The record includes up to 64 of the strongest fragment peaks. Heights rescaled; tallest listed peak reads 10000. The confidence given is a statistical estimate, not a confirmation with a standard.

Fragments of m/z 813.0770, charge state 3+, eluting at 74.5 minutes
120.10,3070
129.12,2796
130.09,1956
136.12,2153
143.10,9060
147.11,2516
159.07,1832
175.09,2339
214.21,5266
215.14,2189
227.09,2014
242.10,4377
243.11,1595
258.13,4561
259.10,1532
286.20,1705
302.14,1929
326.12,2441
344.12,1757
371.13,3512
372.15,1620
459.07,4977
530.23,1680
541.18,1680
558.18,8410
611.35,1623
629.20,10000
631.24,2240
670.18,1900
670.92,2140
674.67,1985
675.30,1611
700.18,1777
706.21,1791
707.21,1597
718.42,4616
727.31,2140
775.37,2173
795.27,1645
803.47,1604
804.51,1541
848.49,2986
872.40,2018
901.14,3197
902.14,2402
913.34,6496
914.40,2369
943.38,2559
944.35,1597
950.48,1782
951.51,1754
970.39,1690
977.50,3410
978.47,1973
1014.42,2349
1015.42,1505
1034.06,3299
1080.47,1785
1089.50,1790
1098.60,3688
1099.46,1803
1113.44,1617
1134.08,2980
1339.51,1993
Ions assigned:
* 143.10 = a1
* 913.34 = y17++
* 214.21 = a2
* 718.42 = y14++
* 242.10 = b2
* 1098.60 = y20++
* 371.13 = b3
* 977.50 = y18++
* 1034.06 = y19++
* 120.10 = imm(F)
* 848.49 = y16++
* 1134.08 = y21++
* 943.38 = y9
* 175.09 = y1
* 631.24 = y6
* 872.40 = y8
* 674.67 = y13++
* 1089.50 = b9
* 1080.47 = y10
* 944.35 = y9 isotope
Call: [+57.0215]-LAELEEFISGPNHAQIGQVGDR
Match confidence: more likely than not
Precursor neutral mass: 2436.209 Da

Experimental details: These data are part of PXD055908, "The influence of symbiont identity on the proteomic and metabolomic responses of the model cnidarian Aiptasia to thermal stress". Taxonomy: Exaiptasia diaphana. Sample conditions: material: host tissue fraction (symbionts removed). The protein sample was treated with trypsin for digestion. The peptide ions were fragmented by HCD; the mass spectrometer was Orbitrap Fusion Lumos. The fragment scans are low resolution (about ±0.5 m/z).